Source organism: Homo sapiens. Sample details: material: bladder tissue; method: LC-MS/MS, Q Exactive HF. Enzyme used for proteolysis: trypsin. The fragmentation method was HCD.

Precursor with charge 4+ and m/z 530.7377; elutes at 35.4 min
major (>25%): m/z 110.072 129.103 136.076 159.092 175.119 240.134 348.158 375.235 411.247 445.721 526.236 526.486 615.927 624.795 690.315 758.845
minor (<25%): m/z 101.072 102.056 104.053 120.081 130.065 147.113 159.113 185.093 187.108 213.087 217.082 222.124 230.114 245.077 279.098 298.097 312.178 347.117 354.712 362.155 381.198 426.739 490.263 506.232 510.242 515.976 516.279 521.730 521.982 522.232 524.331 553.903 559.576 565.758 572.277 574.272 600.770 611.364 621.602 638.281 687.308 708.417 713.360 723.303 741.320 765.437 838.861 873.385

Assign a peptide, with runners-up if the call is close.
EKWC(cam)HMTQEERDDSLR, probability 0.99

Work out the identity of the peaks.
| m/z | ion |
|---|---|
| 101.072 | immonium Q |
| 102.056 | a1+ |
| 104.053 | immonium M |
| 110.072 | immonium H |
| 159.092 | immonium W |
| 175.119 | y1+ |
| 230.114 | int TQ |
| 240.134 | b2-H2O+ |
| 298.097 | int C(cam)H |
| 347.117 | int WC(cam) |
| 362.155 | b5-H2O++ |
| 375.235 | y3+ |
| 381.198 | y6++ |
| 445.721 | y7++ |
| 490.263 | y4+ |
| 506.232 | y12+++ |
| 510.242 | y8++ |
| 526.236 | precursor-H2O++++ |
| 526.486 | precursor-NH3++++ |
| 559.576 | y13+++ |
| 565.758 | y9-NH3++ |
| 574.272 | y9++ |
| 621.602 | y14+++ |
| 624.795 | y10++ |
| 690.315 | y11++ |
| 723.303 | b5-H2O+ |
| 741.320 | b5+ |
| 758.845 | y12++ |
| 838.861 | y13++ |

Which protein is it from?
Uncharacterized protein KIAA0513 (KIAA0513, O60268), residues 338 to 353.

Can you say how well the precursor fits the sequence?
Theory gives m/z 530.7376; the error is then +0.3 ppm.